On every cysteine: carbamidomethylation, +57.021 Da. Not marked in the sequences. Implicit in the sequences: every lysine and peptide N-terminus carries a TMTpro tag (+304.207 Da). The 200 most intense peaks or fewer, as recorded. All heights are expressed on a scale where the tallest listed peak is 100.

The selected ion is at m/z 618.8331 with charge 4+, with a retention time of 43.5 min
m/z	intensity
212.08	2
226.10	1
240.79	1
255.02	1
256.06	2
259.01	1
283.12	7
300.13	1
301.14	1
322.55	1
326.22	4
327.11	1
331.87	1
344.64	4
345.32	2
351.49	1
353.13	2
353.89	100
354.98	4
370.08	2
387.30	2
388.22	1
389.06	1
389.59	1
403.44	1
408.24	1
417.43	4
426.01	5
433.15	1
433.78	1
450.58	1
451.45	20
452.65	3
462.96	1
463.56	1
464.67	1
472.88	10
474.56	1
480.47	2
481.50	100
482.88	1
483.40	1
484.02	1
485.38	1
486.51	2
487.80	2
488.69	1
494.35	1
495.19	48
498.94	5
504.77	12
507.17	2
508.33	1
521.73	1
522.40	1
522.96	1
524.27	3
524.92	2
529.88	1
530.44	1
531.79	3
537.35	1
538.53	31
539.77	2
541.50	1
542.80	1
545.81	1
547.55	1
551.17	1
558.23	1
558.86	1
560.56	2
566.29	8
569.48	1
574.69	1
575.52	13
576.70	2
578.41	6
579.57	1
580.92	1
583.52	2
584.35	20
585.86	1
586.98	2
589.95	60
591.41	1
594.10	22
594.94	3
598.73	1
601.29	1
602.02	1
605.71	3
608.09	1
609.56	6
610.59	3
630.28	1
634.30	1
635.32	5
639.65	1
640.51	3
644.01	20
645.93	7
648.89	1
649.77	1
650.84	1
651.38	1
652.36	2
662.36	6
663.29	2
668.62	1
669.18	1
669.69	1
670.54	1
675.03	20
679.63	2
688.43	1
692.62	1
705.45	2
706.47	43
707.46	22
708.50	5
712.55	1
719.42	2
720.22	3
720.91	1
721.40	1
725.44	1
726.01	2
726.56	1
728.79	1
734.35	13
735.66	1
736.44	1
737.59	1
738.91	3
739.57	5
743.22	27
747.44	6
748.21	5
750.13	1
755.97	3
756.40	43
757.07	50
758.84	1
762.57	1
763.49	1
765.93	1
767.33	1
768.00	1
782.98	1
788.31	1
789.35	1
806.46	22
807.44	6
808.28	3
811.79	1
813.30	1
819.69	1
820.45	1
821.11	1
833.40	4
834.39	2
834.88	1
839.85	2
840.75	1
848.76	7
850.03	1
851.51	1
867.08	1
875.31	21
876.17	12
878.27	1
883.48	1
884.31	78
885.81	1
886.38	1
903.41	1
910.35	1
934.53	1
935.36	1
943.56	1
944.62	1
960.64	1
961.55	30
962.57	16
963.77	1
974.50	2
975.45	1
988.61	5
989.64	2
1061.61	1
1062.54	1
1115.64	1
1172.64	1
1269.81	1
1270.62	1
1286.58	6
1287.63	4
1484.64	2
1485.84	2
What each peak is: 451.45 is y1, 538.53 is y2, 609.56 is y3, 706.47 is y4, 353.89 is y4++, 988.61 is y8, 495.19 is y8++, 594.10 is y10++, 756.40 is y14++, 575.52 is b3, 662.36 is b4, 719.42 is b5, 833.40 is b6, 961.55 is b7, 481.50 is b7++, 586.98 is b10++, 1286.58 is b11, 644.01 is b11++, 743.22 is b13++, 848.76 is b16++, 884.31 is b17++, 486.51 is b2-H2O, 875.31 is b17-H2O++, 576.70 is b3 13C, 610.59 is y3 13C, 663.29 is b4 13C, 707.46 is y4 13C, 834.39 is b6 13C, 962.57 is b7 13C, 989.64 is y8 13C, 1287.63 is b11 13C
First choice: QAASGNQPGGNPTPGGAPASK
Reliability: 99%
Modified residues: only the fixed ones
Elemental formula: C92[13C]14H172N28[15N]4O35
Theoretical neutral mass: 2471.3014 Da
Bond coverage: 13 of 20
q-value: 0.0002
From protein: Phosphodiesterase (Pde6a, Q8K0A8)
Protein positions: 835-855
Taxon: Mus musculus
Order not shown by the fragments: Q1-A3, P8-G10, P12-T13, P14-G16

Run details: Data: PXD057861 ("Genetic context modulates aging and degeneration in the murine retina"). Sample source (organism): Mus musculus. Protease: trypsin. Run on Orbitrap Eclipse, fragmented with CID. MS2 resolution: low (0.5 m/z tolerance).